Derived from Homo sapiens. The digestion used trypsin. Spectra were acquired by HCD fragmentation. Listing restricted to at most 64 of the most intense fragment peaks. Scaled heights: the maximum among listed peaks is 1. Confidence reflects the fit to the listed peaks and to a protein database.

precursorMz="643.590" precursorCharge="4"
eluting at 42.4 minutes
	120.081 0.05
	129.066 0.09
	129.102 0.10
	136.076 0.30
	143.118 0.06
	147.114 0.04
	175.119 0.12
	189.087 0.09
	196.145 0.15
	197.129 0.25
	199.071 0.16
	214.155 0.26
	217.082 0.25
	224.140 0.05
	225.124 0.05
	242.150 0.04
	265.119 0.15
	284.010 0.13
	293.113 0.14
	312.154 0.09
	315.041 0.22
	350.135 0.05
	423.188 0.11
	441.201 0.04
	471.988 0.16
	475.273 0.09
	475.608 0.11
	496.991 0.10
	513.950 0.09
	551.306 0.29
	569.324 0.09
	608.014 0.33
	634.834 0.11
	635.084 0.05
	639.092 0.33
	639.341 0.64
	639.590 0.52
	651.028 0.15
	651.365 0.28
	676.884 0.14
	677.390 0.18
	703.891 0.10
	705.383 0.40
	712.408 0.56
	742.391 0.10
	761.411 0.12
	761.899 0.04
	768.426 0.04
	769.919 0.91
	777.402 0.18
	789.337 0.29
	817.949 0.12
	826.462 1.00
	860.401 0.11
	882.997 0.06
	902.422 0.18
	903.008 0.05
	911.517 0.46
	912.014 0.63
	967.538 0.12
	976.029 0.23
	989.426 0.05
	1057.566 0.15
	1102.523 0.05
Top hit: QLSEYEGILDASKQRHNKLWR, probability 99%
Molecular formula: C113H179N35O34
Calculated mass: 2570.3354 Da
Cleavages seen: 11 of 20
Organism: Homo sapiens
Precursor neutral mass: 2570.331 Da
Order not shown by the fragments: Q1-L2, S3-E4, S12-K13, Q14-W20
Interpreted peaks: 175.119 (y1); 569.324 (y8²⁺); 676.884 (y10²⁺); 712.408 (y11²⁺); 475.273 (y11³⁺); 769.919 (y12²⁺); 826.462 (y13²⁺); 551.306 (y13³⁺); 882.997 (y14²⁺); 911.517 (y15²⁺); 608.014 (y15³⁺); 976.029 (y16²⁺); 651.028 (y16³⁺); 1057.566 (y17²⁺); 705.383 (y17³⁺); 777.402 (y19³⁺); 242.150 (b2); 703.891 (y11-NH3²⁺); 761.411 (y12-NH3²⁺); 817.949 (y13-NH3²⁺); 903.008 (y15-NH3²⁺); 967.538 (y16-NH3²⁺); 224.140 (b2-H2O); 225.124 (b2-NH3); 312.154 (b3-NH3); 441.201 (b4-NH3); 789.337 (b7-H2O); 902.422 (b8-H2O); 214.155 (a2); 639.092 (parent-H2O⁴⁺); 639.341 (parent-NH3⁴⁺); 189.087 (int SE-CO); 199.071 (int SE-H2O); 217.082 (int SE); 265.119 (int EY-CO); 293.113 (int EY); 350.135 (int YEG); 136.076 (imm Y); 475.608 (y11³⁺ M+1); 639.590 (parent-NH3⁴⁺ M+1); 651.365 (y16³⁺ M+1); 677.390 (y10²⁺ M+1); 912.014 (y15²⁺ M+1)